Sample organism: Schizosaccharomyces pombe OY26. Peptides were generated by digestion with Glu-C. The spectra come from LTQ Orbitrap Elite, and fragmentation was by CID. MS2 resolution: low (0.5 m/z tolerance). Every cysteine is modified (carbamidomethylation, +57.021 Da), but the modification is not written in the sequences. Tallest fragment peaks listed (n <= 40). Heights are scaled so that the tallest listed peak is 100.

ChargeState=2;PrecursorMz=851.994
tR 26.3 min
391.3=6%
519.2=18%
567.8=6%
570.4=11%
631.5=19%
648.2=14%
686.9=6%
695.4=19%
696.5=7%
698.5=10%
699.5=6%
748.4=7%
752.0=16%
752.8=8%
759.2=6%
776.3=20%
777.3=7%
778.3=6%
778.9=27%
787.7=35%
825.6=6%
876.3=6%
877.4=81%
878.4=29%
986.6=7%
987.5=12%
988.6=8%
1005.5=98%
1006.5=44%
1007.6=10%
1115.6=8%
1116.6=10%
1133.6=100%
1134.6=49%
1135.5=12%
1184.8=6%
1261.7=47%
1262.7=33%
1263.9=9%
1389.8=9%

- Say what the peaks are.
  y3 +SRE	391.3
y4 +Q	519.2
y5 +E	648.2
y6 +Q	776.3
y7 +T	877.4
y8 +K	1005.5
y9 +K	1133.6
y9²⁺	567.8
y10 +K	1261.7
y10²⁺	631.5
y11 +K	1389.8
y11²⁺	695.4
y12²⁺ +L	752.0
b5	570.4
b6 +K	698.5
b10	1184.8
b13²⁺ +QSR	778.9
y6-NH3	759.2
y8-H2O	987.5
y9-H2O	1115.6
y9-NH3	1116.6
y6+i	777.3
y7+i	878.4
y8-H2O+i	988.6
y8+i	1006.5
y9+i	1134.6
y10+i	1262.7

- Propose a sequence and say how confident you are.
  * SLLKKKKTQEQSRE 99%